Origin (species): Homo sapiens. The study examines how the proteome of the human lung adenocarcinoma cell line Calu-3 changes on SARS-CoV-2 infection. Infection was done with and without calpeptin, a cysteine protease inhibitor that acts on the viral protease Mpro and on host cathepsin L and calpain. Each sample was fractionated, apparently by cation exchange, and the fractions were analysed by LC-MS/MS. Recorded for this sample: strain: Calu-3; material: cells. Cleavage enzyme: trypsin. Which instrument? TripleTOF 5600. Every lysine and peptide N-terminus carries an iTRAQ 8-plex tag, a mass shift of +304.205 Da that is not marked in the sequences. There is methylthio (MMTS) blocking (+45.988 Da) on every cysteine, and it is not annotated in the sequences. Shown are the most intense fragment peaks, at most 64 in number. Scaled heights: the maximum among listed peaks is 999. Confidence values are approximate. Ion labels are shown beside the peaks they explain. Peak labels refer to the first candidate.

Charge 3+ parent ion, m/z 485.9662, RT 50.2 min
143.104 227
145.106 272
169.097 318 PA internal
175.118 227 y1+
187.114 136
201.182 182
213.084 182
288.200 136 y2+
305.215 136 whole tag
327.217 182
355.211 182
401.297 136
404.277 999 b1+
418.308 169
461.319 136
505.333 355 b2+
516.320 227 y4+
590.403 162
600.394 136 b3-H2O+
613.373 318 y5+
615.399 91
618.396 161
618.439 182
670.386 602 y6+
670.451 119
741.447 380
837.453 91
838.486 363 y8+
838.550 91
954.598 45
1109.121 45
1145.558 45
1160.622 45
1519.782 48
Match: VTLPAGPDILR [99%]
Mods: only the fixed ones
Formula: C59[13C]7H114N17[15N]O18
Calculated monoisotopic mass: 1454.8764 Da
Error: +0.3 ppm
Intensity explained: 54%
Cleavages seen: 8 of 10
Species: Homo sapiens
Precursor neutral mass: 1454.877 Da